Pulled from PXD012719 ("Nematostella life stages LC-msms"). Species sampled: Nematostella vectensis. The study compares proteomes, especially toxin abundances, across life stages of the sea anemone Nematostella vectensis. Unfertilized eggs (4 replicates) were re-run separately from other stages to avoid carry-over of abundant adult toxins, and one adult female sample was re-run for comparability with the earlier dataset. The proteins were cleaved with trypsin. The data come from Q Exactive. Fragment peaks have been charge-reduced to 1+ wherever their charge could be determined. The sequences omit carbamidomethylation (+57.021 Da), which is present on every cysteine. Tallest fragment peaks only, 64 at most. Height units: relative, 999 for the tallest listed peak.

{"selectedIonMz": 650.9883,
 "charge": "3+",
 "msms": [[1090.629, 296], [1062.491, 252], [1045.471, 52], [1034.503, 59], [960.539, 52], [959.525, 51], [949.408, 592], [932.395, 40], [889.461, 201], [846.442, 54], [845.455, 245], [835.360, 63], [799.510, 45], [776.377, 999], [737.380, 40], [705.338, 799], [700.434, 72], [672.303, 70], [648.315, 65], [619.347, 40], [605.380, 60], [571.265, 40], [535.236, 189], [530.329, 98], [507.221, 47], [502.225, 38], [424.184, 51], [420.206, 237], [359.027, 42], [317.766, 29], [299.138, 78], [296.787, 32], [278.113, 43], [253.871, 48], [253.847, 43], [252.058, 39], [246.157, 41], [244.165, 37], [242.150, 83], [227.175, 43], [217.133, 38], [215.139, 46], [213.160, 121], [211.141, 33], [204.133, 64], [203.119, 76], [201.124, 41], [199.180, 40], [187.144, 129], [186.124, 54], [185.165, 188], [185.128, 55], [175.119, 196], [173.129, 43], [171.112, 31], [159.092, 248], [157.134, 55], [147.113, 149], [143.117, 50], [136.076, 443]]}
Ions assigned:
ion	m/z
y1	147.113
y2	204.133
y4	420.206
y5	535.236
y6	648.315
y7	705.338
y8	776.377
y9	889.461
b4	571.265
b5	672.303
b6	835.360
b7	949.408
b8	1062.491
y2-H2O	186.124
b7-NH3	932.395
b8-NH3	1045.471
a2	217.133
a8	1034.503
internal-GL-CO	143.117
internal-LA-CO	157.134
internal-GL	171.112
internal-LA	185.128
internal-IL-CO	199.180
internal-IL	227.175
internal-LAG	242.150
internal-YN	278.113
internal-PYY	424.184
imm(Y)	136.076
Ranking: {"FPYYTYNILAGLDSEGK": 0.99}
Precursor mass error: +1.0 ppm | Bonds covered: 12 of 16 | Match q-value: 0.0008 | Protein match: Proteasome subunit beta (NEMVEDRAFT_v1g191787, A7SNR2)